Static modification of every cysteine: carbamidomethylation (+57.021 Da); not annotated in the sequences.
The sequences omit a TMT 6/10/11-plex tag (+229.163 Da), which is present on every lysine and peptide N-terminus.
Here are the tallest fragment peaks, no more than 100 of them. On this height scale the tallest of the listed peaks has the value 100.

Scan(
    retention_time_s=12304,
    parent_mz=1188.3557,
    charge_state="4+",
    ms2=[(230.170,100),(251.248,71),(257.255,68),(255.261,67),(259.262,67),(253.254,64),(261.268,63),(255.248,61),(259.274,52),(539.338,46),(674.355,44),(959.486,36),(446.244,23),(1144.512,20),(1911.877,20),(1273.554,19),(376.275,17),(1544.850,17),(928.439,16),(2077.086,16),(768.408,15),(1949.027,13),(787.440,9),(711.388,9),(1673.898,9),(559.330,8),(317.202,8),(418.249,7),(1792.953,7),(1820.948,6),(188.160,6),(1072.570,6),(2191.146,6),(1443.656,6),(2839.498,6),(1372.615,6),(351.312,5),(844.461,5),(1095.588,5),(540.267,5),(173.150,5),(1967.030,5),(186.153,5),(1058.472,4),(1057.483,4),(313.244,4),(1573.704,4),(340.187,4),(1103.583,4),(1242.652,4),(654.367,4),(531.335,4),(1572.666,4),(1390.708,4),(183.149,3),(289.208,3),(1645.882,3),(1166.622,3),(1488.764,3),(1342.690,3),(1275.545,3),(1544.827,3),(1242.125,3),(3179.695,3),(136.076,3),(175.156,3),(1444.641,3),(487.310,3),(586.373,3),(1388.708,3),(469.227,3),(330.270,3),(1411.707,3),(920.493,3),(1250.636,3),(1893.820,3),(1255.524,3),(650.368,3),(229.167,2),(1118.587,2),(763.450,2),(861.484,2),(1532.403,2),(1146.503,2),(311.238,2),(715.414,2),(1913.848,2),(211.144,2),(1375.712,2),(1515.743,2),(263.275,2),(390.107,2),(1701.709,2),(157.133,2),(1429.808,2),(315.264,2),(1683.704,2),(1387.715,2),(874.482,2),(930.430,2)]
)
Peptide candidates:
- SEIDLGDIKDEFQQLYEKPLEEAVESECGGDYK, 99%
Chemical formula: C198[13C]16H333N43[15N]4O71S | Precursor error: -2.0 ppm | Intensity explained: 43% | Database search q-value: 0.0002 | Protein: Annexin (MGAL_10B044679, A0A8B6DAC4) | Location: 263-295 | Organism: Mytilus galloprovincialis
Fragment assignments: 376.275 (y(1)); 539.338 (y(2)); 654.367 (y(3)); 711.388 (y(4)); 768.408 (y(5)); 928.439 (y(6)); 1057.483 (y(7)); 1144.512 (y(8)); 1273.554 (y(9)); 1372.615 (y(10)); 1443.656 (y(11)); 1911.877 (y(15)); 317.202 (b(1)); 446.244 (b(2)); 559.330 (b(3)); 674.355 (b(4)); 787.440 (b(5)); 844.461 (b(6)); 959.486 (b(7)); 1072.570 (b(8)); 715.414 (b(9)++); 1544.850 (b(10)); 1673.898 (b(11)); 1949.027 (b(13)); 2077.086 (b(14)); 1095.588 (b(15)++); 289.208 (a(1)); 418.249 (a(2)); 531.335 (a(3)); 340.187 (int. PLE); 390.107 (int. CGGD); 469.227 (int. PLEE); 540.267 (int. PLEEA); 586.373 (int. DIK); 650.368 (int. YEK); 763.450 (int. LYEK); 136.076 (Imm-Y); 230.170 (tag ion)

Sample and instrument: The sample comes from Mytilus galloprovincialis. Conditions of this sample: material: oocytes; multiplexed conditions: seawater control, DMSO 1.5 M, ethylene glycol 1.5 M, each cryoprotectant with flash freezing or monitored slow freezing; fraction: 5. Proteolysis was carried out with trypsin. The mass spectrometer used for acquisition was LTQ Orbitrap Elite.